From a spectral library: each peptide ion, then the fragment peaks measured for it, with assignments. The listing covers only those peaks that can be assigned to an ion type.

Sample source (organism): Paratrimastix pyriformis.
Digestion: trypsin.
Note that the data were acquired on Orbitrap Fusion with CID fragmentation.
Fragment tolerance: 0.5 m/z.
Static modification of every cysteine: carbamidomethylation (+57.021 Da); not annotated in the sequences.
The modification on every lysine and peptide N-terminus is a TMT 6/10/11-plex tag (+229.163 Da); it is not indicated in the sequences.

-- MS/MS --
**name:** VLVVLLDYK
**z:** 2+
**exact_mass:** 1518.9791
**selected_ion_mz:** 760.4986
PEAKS
* {301.34, 5} <a(1)>
* {329.23, 14} <b(1)>
* {376.38, 10} <y(1)>
* {442.42, 26} <b(2)>
* {513.46, 2} <a(3)>
* {539.35, 100} <y(2)>
* {540.39, 5} <y(2) 13C>
* {541.35, 41} <b(3)>
* {542.25, 2} <b(3) 13C>
* {640.41, 43} <b(4)>
* {641.45, 3} <b(4) 13C>
* {654.37, 31} <y(3)>
* {655.52, 3} <y(3) 13C>
* {751.46, 11} <precursor-H2O²⁺>
* {753.58, 26} <b(5)>
* {767.48, 12} <y(4)>
* {866.80, 24} <b(6)>
* {880.65, 40} <y(5)>
* {979.66, 38} <y(6)>
* {981.78, 64} <b(7)>
* {982.78, 4} <b(7) 13C>
* {1078.89, 23} <y(7)>
* {1144.76, 5} <b(8)>
* {1145.58, 2} <b(8) 13C>
* {1191.97, 28} <y(8)>
* {1193.05, 3} <y(8) 13C>
ID confidence: very high, 99%

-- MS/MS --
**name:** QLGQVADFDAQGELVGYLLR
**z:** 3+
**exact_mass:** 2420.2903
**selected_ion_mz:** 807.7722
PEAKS
* {288.31, 10} <y(2)>
* {358.22, 3} <b(1)>
* {401.30, 19} <y(3)>
* {528.23, 2} <b(3)>
* {564.31, 40} <y(4)>
* {565.36, 13} <y(4) 13C>
* {574.45, 6} <y(10)²⁺>
* {621.31, 75} <y(5)>
* {622.31, 31} <y(5) 13C>
* {638.21, 11} <b(10)²⁺ or b(4)-H2O>
* {701.93, 9} <b(11)²⁺>
* {720.49, 21} <y(6)>
* {755.37, 17} <b(5)>
* {756.29, 6} <b(5) 13C>
* {795.09, 42} <b(13)²⁺>
* {826.46, 13} <b(6)>
* {827.52, 6} <b(6) 13C>
* {833.58, 9} <y(7)>
* {851.76, 64} <b(14)²⁺>
* {901.40, 100} <b(15)²⁺>
* {929.33, 9} <b(16)²⁺>
* {941.50, 17} <b(7)>
* {942.64, 5} <b(7) 13C>
* {962.46, 5} <y(8)>
* {1011.34, 36} <b(17)²⁺>
* {1019.56, 20} <y(9)>
* {1020.54, 12} <y(9) 13C>
* {1067.55, 6} <b(18)²⁺>
* {1088.70, 12} <b(8)>
* {1089.72, 6} <b(8) 13C>
* {1124.53, 18} <b(19)²⁺>
* {1147.77, 7} <y(10)>
* {1148.71, 3} <y(10) 13C>
* {1203.59, 6} <b(9)>
* {1204.71, 6} <b(9) 13C>
* {1274.73, 7} <b(10)>
* {1275.72, 6} <b(10) 13C>
ID confidence: very high, 99%

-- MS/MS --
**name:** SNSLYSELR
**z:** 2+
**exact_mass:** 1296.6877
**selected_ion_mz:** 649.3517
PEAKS
* {271.25, 6} <y(2)-NH3>
* {288.27, 60} <y(2)>
* {317.24, 4} <b(1)>
* {431.38, 5} <b(2)>
* {432.36, 2} <b(2) 13C>
* {487.34, 4} <y(4)-NH3>
* {490.28, 3} <a(3)>
* {504.22, 4} <y(4)>
* {518.26, 10} <b(3)>
* {603.34, 3} <a(4)>
* {613.37, 2} <b(4)-H2O>
* {631.37, 28} <b(4)>
* {640.29, 42} <precursor-H2O²⁺>
* {667.31, 7} <y(5)>
* {780.42, 5} <y(6)>
* {794.40, 22} <b(5)>
* {795.51, 2} <b(5) 13C>
* {849.36, 6} <y(7)-H2O>
* {850.25, 1} <y(7)-H2O 13C>
* {863.50, 5} <b(6)-H2O>
* {867.51, 9} <y(7)>
* {881.44, 13} <b(6)>
* {882.51, 1} <b(6) 13C>
* {964.48, 3} <y(8)-NH3>
* {965.65, 2} <y(8)-NH3 13C>
* {981.49, 10} <y(8)>
* {982.54, 11} <a(7)>
* {1010.68, 100} <b(7)>
ID confidence: very high, 99%

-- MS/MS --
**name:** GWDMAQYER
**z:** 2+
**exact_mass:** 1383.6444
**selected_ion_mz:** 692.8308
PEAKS
* {287.29, 6} <b(1)>
* {445.26, 6} <a(2)>
* {450.23, 7} <y(3)-NH3>
* {467.21, 3} <y(3)>
* {473.32, 7} <b(2)>
* {474.21, 1} <b(2) 13C>
* {588.27, 100} <b(3)>
* {595.37, 2} <y(4)>
* {666.30, 6} <y(5)>
* {683.97, 26} <precursor-H2O²⁺>
* {719.35, 15} <b(4)>
* {720.21, 1} <b(4) 13C>
* {780.32, 2} <y(6)-NH3>
* {790.39, 15} <b(5)>
* {797.42, 97} <y(6)>
* {890.41, 2} <a(6)>
* {912.33, 9} <y(7)>
* {918.46, 33} <b(6)>
* {1081.58, 11} <b(7)>
* {1098.59, 5} <y(8)>
* {1210.69, 30} <b(8)>
ID confidence: very high, 99%